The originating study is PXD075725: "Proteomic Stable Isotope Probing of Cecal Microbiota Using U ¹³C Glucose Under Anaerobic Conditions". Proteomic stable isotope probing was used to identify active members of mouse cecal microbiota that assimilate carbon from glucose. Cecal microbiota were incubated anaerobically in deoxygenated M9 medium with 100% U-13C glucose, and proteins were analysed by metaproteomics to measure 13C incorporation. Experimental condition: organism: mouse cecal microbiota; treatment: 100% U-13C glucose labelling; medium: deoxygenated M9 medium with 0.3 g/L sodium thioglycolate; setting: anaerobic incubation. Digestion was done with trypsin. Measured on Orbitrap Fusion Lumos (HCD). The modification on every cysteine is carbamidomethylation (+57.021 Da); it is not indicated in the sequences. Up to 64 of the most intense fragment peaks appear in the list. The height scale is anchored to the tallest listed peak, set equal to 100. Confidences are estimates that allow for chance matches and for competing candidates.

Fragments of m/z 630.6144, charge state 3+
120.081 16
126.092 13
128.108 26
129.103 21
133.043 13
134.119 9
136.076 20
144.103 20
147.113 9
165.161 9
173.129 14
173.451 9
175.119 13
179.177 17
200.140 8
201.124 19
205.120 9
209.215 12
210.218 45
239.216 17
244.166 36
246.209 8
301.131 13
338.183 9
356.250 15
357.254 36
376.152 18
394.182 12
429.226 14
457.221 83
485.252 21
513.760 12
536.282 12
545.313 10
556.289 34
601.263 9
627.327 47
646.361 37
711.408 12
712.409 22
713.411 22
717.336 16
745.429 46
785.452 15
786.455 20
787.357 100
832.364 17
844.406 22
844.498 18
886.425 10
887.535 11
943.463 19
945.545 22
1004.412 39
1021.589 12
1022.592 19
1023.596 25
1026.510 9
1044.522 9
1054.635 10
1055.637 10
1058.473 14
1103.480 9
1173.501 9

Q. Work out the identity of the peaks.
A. 120.081: imm F; 133.043: imm C(cam); 136.076: imm Y; 175.119: y1+; 301.131: b2+; 338.183: y2+; 376.152: internal PYD; 394.182: y6++; 429.226: a4+; 457.221: b4+; 485.252: y3+; 556.289: y4+; 627.327: y5+; 717.336: b6+; 787.357: y6+; 832.364: b7+; 886.425: y7+; 1004.412: b9+; 1058.473: y9+; 1103.480: b10+; 1173.501: y10+

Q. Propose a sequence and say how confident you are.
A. HYGVPYDN(+0.98)GVCAAFYR
Confidence: 99%

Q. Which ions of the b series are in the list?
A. b2, b4, b6, b7, b9 and b10.

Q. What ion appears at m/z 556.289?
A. Peak m/z 556.289 -> y4+: the last 4 residues (AFYR), charge 1+.

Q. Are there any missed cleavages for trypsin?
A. None.